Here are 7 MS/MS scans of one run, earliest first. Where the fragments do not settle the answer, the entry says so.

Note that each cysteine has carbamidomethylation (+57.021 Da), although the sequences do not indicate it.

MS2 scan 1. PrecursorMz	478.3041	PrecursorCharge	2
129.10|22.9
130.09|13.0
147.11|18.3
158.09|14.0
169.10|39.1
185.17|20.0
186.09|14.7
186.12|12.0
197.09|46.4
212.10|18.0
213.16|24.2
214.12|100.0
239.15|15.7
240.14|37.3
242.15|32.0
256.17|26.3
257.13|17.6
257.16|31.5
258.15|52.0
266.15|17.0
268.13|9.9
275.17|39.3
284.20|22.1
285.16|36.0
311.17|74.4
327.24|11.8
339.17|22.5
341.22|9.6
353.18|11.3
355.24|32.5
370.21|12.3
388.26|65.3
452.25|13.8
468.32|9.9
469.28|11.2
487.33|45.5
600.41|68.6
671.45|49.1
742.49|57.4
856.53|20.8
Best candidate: VNAALVIQK [secure]
Monoisotopic mass: 954.5862 Da
Protein: Abnormal spindle-like microcephaly-associated protein (ASPM, Q8IZT6)
Order not fixed by the main ion series: none
Matched peaks: 129.10 -> y1-18, 130.09 -> y1-17, 147.11 -> y1, 158.09 -> NA-28 internal, 185.17 -> LV-28 internal, 186.09 -> NA internal, 186.12 -> a2, 197.09 -> b2-17, 213.16 -> LV internal, 214.12 -> b2, 242.15 -> IQ internal, 256.17 -> AAL internal, 257.13 -> NAA internal, 257.16 -> a3, 258.15 -> y2-17, 268.13 -> b3-17, 275.17 -> y2, 284.20 -> ALV internal, 285.16 -> b3, 339.17 -> b4-17, 341.22 -> VIQ internal, 355.24 -> AALV internal, 370.21 -> NAAL internal, 388.26 -> y3, 452.25 -> b5-17, 469.28 -> b5, 487.33 -> y4, 600.41 -> y5, 671.45 -> y6, 742.49 -> y7, 856.53 -> y8

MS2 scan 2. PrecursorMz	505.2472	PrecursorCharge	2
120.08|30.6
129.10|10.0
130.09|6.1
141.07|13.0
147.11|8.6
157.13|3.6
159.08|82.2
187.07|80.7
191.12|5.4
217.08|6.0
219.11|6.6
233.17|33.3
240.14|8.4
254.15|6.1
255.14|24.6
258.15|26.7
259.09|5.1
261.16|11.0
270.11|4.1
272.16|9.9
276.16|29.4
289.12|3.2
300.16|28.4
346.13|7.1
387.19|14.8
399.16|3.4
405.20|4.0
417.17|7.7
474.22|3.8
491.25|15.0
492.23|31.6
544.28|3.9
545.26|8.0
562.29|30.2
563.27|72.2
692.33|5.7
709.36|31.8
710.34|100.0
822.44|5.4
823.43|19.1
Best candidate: DALFASQ[Deamidated]EK [secure]
Monoisotopic mass: 1008.4764 Da
Protein: Peroxisomal biogenesis factor 19 (PEX19, P40855)
Order not fixed by the main ion series: D1-A2
Matched peaks: 120.08 -> immonium F, 129.10 -> y1-18, 130.09 -> y1-17, 147.11 -> y1, 159.08 -> a2, 187.07 -> b2, 191.12 -> FA-28 internal, 217.08 -> SQ[Deamidated] internal, 219.11 -> FA internal, 233.17 -> LF-28 internal, 258.15 -> y2-18, 259.09 -> Q[Deamidated]E internal, 261.16 -> LF internal, 272.16 -> a3, 276.16 -> y2, 300.16 -> b3, 346.13 -> SQ[Deamidated]E internal, 387.19 -> y3-18, 405.20 -> y3, 474.22 -> y4-18, 492.23 -> y4, 545.26 -> y5-18, 563.27 -> y5, 692.33 -> y6-18, 710.34 -> y6, 823.43 -> y7

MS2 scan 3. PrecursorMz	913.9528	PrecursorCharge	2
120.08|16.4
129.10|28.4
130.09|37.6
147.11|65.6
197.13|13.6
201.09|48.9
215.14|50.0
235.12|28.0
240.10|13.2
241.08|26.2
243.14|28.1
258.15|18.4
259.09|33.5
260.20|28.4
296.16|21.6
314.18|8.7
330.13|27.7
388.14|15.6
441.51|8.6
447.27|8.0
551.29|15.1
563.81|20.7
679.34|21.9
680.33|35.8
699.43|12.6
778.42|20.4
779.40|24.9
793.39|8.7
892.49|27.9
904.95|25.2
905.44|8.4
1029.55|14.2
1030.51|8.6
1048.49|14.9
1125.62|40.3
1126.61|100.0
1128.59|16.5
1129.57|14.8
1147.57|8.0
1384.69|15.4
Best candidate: ELAEEEPHLVEQFQ[Deamidated]K [favoured]; or ELAEEEPHLVEQ[Deamidated]FQK [outside chance]
Protein: Peroxisomal biogenesis factor 19 (PEX19, P40855)
Matched peaks for the leading candidate: 120.08 -> immonium F, 129.10 -> y1-18, 130.09 -> y1-17, 147.11 -> y1, 201.09 -> AE internal, 215.14 -> a2, 235.12 -> PH internal, 241.08 -> EE-18 internal, 243.14 -> b2, 258.15 -> y2-18, 259.09 -> EE internal, 296.16 -> b3-18, 314.18 -> b3, 330.13 -> AEE internal, 388.14 -> EEE internal, 551.29 -> y4, 563.81 -> y9(2+), 680.33 -> y5, 779.40 -> y6, 892.49 -> y7, 904.95 -> p-18(2+), 905.44 -> p-17(2+), 1029.55 -> y8, 1030.51 -> b9-18, 1048.49 -> b9, 1126.61 -> y9, 1129.57 -> b10-18, 1147.57 -> b10, 1384.69 -> y11

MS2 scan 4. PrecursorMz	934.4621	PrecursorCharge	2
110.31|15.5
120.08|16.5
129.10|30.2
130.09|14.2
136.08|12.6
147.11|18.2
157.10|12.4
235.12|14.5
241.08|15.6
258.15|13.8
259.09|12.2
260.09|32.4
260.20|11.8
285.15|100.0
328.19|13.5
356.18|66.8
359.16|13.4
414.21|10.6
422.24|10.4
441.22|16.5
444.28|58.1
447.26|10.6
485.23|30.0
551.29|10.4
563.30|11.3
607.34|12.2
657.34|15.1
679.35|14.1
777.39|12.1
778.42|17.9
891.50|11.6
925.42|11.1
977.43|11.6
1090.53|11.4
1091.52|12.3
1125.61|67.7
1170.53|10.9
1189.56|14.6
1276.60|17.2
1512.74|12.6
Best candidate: [Acetyl]-ELAEEEPHLVEQFQK [secure]
Monoisotopic mass: 1866.9000 Da
Protein: Peroxisomal biogenesis factor 19 (PEX19, P40855)
Order not fixed by the main ion series: E1-L2, P7-H8, E11-Q12, F13-Q14
Matched peaks: 120.08 -> immonium F, 129.10 -> y1-18, 130.09 -> y1-17, 147.11 -> y1, 235.12 -> PH internal, 241.08 -> EE-18 internal, 258.15 -> y2-17, 259.09 -> EE internal, 285.15 -> b2, 328.19 -> a3, 356.18 -> b3, 422.24 -> y3, 485.23 -> b4, 563.30 -> y9(2+), 679.35 -> y5, 778.42 -> y6, 891.50 -> y7, 977.43 -> b8, 1090.53 -> b9, 1125.61 -> y9, 1512.74 -> y12

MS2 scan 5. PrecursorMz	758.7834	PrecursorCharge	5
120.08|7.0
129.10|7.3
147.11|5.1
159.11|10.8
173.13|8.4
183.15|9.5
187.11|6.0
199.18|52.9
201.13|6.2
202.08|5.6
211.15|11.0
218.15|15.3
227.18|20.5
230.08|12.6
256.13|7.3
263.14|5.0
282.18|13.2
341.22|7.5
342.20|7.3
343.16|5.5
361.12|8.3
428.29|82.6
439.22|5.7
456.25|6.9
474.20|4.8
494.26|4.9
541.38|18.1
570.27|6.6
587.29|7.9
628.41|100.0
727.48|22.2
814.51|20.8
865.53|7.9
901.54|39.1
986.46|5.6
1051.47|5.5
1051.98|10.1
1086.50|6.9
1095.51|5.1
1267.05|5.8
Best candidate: LLDNMAEFFRPTEQDLQHGNSMNSLSSVSLPLAK [probable]
Monoisotopic mass: 3788.8502 Da
Protein: Peroxisomal biogenesis factor 3 (PEX3, P56589)
Order not fixed by the main ion series: A6-L25, P31-L32
Matched peaks: 120.08 -> immonium F, 129.10 -> y1-18, 147.11 -> y1, 159.11 -> SV-28 internal, 183.15 -> LP-28 internal, 187.11 -> SV internal, 199.18 -> a2, 201.13 -> y2-17, 202.08 -> NS internal, 211.15 -> LP internal, 218.15 -> y2, 227.18 -> b2, 230.08 -> DN internal, 282.18 -> PLA internal, 342.20 -> b3, 343.16 -> LDN internal, 361.12 -> DNM internal, 428.29 -> y4, 439.22 -> b4-17, 456.25 -> b4, 474.20 -> LDNM internal, 541.38 -> y5, 570.27 -> b5-17, 587.29 -> b5, 628.41 -> y6, 727.48 -> y7, 814.51 -> y8, 901.54 -> y9

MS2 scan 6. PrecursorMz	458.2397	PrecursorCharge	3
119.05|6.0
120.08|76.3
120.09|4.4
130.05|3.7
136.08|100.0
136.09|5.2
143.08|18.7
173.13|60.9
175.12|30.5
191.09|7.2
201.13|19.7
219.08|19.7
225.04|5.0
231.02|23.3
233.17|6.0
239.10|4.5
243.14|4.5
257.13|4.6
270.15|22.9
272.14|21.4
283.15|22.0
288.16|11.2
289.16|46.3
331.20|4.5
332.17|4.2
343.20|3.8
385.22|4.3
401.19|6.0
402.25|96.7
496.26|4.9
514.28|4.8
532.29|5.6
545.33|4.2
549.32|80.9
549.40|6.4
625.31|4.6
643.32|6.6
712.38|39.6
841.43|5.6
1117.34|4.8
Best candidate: TVSMLEYFINR [secure]
Monoisotopic mass: 1371.6857 Da
Protein: Fatty acyl-CoA reductase 2 (FAR2, Q96K12)
Order not fixed by the main ion series: T1-V2, M4-L5
Matched peaks: 120.08 -> immonium F, 136.08 -> immonium Y, 173.13 -> a2, 175.12 -> y1, 191.09 -> SM-28 internal, 201.13 -> b2, 219.08 -> SM internal, 243.14 -> LE internal, 270.15 -> b3-18, 272.14 -> y2-17, 288.16 -> b3, 289.16 -> y2, 332.17 -> SML internal, 385.22 -> y3-17, 401.19 -> b4-18, 402.25 -> y3, 514.28 -> b5-18, 532.29 -> y4-17, 549.32 -> y4, 643.32 -> b6-18, 712.38 -> y5, 841.43 -> y6

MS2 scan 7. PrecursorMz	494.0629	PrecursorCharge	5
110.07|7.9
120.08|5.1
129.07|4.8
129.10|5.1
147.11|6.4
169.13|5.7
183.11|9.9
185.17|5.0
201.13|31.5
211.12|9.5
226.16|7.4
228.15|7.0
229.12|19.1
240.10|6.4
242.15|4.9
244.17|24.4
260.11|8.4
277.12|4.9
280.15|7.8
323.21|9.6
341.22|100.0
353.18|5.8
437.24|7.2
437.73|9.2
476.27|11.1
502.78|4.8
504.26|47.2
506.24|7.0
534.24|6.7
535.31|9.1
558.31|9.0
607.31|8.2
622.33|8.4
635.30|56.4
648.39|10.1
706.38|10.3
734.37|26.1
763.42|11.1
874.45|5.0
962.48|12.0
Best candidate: ARFEMVLDLMQQLQDLGHPPK [secure]
Monoisotopic mass: 2465.2559 Da
Protein: Peroxisomal biogenesis factor 19 (PEX19, P40855)
Order not fixed by the main ion series: A1-R2, F3-E4, L7-D8, L9-Q12, L13-Q14, G17-H18
Matched peaks: 110.07 -> immonium H, 120.08 -> immonium F, 129.10 -> y1-18, 147.11 -> y1, 201.13 -> LD-28 internal, 211.12 -> b2-17, 226.16 -> y2-18, 228.15 -> b2, 229.12 -> LD internal, 242.15 -> QL internal, 244.17 -> y2, 260.11 -> MQ internal, 277.12 -> FE internal, 323.21 -> y3-18, 341.22 -> y3, 437.24 -> y8-18(2+), 437.73 -> y8-17(2+), 476.27 -> a4, 502.78 -> y9(2+), 504.26 -> b4, 535.31 -> y5, 558.31 -> y10-17(2+), 607.31 -> a5, 622.33 -> y11-17(2+), 635.30 -> b5, 648.39 -> y6, 706.38 -> a6, 734.37 -> b6, 763.42 -> y7, 874.45 -> y8-17, 962.48 -> b8

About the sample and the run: Biological source: Homo sapiens. Proteins were proteolysed with trypsin. Fragmentation by HCD.